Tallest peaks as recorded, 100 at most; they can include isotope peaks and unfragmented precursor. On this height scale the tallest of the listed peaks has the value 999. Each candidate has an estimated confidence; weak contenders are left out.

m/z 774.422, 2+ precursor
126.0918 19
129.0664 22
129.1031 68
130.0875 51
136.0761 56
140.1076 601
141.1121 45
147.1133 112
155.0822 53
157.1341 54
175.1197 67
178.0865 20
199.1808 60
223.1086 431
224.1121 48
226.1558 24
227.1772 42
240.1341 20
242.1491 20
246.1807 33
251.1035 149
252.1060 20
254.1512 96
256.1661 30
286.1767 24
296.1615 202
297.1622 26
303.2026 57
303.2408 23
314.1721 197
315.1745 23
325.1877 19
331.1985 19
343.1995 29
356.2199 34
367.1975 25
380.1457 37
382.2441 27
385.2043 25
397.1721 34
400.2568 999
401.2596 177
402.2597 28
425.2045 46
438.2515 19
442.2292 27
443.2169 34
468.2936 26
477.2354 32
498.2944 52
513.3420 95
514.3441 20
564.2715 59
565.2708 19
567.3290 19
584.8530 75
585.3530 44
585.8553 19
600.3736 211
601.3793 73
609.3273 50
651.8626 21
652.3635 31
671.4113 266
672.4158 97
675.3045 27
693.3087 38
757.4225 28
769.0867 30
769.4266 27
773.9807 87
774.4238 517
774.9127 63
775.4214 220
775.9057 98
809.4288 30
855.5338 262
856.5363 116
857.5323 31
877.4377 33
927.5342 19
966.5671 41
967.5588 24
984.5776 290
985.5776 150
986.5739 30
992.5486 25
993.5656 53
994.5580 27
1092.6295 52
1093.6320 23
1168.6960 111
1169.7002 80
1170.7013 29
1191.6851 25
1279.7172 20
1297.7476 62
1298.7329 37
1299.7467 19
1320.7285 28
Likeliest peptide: SYEK(+56.03)EK(+56.03)ASLPGVK
Confidence in the match: highly likely, 90%
Molecular formula: C70H114N16O23; Organism: Homo sapiens; Stretches of unproven order: S1-Y2
Ions assigned:
mz,ion
400.2568,y(4)
774.4238,parent++
223.1086,a(2)
984.5776,y(9)
671.4113,y(7)
855.5338,y(8)
600.3736,y(6)
296.1615,int EK(+56.03)-H2O
314.1721,int EK(+56.03)
401.2596,y(4) iso1
985.5776,y(9) iso1
251.1035,b(2)
856.5363,y(8) iso1
147.1133,y(1)
1168.6960,y(10)
672.4158,y(7) iso1
254.1512,int PGV
513.3420,y(5)
1169.7002,y(10) iso1
584.8530,y(10)++
601.3793,y(6) iso1
129.1031,y(1)-H2O
1297.7476,y(11)
564.2715,b(4)
303.2026,y(3)
136.0761,imm(Y)
155.0822,int PG
498.2944,int K(+56.03)EK(+56.03)
130.0875,y(1)-NH3
224.1121,a(2) iso1
425.2045,int EK(+56.03)E-H2O
585.3530,y(10)++ iso1
966.5671,y(9)-H2O
693.3087,b(5)
380.1457,b(3)
443.2169,int EK(+56.03)E
877.4377,b(6)
246.1807,y(2)
477.2354,int YEK(+56.03)
857.5323,y(8) iso2
256.1661,int K(+56.03)A
986.5739,y(9) iso2
1170.7013,y(10) iso2
343.1995,int K(+56.03)AS
402.2597,y(4) iso2
675.3045,b(5)-H2O
382.2441,y(4)-H2O
297.1622,int EK(+56.03)-H2O iso1
286.1767,y(3)-NH3
315.1745,int EK(+56.03) iso1
1279.7172,y(11)-H2O
514.3441,y(5) iso1
252.1060,b(2) iso1
325.1877,int K(+56.03)AS-H2O
565.2708,b(4) iso1
585.8553,y(10)++ iso2

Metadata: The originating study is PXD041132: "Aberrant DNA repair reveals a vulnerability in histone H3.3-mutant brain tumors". The sample comes from Homo sapiens. Conditions of this sample: strain: U2OS; material: cells (histone gel bands from total extract). Proteins were proteolysed with trypsin. How were the spectra acquired? On Q Exactive HF, using HCD.